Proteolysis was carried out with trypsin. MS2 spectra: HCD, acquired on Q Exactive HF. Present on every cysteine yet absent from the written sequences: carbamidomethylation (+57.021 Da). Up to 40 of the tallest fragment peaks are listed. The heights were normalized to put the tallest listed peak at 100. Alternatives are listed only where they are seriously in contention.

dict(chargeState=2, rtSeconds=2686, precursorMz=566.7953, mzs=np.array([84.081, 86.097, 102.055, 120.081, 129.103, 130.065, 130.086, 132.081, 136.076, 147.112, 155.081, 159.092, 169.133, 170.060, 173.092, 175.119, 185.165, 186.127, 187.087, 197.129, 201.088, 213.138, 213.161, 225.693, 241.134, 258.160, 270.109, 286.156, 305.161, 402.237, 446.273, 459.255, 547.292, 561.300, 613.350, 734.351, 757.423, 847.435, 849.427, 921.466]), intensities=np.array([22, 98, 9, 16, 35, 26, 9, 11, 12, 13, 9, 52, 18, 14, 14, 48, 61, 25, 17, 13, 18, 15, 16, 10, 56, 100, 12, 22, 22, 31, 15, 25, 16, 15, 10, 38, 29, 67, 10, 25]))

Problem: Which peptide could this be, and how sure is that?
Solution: WVLGSMGPGTK 0.99

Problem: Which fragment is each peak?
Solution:
y1: 147.112
y4: 402.237
y5: 459.255
y8: 734.351
y9: 847.435
b2: 286.156
y1-H2O: 129.103
y1-NH3: 130.086
a2: 258.160
internal GP: 155.081
internal VL-CO: 185.165
internal VL: 213.161
immonium K-NH3: 84.081
immonium L/I: 86.097
immonium W: 159.092

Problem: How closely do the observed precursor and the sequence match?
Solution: With a calculated m/z of 566.7946, the error comes to +1.2 ppm.